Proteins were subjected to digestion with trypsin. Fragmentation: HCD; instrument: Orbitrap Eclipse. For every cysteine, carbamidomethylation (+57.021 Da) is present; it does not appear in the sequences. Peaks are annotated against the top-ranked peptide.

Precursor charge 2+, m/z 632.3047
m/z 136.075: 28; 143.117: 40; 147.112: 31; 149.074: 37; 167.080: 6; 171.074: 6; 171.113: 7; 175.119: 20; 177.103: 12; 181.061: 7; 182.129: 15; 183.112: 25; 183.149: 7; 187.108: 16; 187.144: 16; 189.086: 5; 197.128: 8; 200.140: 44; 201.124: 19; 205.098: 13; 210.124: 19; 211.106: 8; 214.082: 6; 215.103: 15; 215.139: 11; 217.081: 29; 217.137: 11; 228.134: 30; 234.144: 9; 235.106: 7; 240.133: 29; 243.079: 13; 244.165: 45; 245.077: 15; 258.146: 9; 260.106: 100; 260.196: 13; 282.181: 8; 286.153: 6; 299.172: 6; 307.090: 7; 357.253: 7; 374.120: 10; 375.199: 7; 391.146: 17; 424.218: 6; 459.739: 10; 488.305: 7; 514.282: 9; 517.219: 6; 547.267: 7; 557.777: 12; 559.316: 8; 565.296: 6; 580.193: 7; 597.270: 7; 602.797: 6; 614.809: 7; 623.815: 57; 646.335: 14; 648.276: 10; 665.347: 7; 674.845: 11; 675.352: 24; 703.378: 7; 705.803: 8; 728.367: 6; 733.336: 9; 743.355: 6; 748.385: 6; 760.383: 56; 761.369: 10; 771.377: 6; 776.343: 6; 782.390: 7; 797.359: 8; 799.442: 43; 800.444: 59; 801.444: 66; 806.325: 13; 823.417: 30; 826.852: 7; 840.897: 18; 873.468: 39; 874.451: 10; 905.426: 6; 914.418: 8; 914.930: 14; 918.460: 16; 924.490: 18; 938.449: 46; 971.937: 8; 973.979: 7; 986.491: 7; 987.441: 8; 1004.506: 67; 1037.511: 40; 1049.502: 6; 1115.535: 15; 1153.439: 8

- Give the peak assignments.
  y1 +K = 147.11 | y2 +P = 244.17 | y3 +L = 357.25 | y6 +SSD = 646.34 | y7 +N = 760.38 | y8 +I = 873.47 | y9 +M = 1004.51 | b2 +MQ = 260.11 | b3 +M = 391.15 | y7-17 = 743.36 | y9-18 = 986.49 | y10-17 = 1115.54 | y10-18^2 = 557.78 | b2-17 = 243.08 | b3-17 = 374.12

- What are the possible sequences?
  {"MQMINSSDLPK": "high, 99%"}

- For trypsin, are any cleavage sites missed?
  No.

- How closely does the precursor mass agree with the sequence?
  A theoretical m/z of 632.3072 puts the error at -4.0 ppm.

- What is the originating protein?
  Protein LTV1 homolog (I79_006093, G3H6X3), residues 408 to 418 (shared; other genes: 1).

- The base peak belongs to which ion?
  Peak m/z 260.106 -> b2: the first 2 residues (MQ), charge 1+.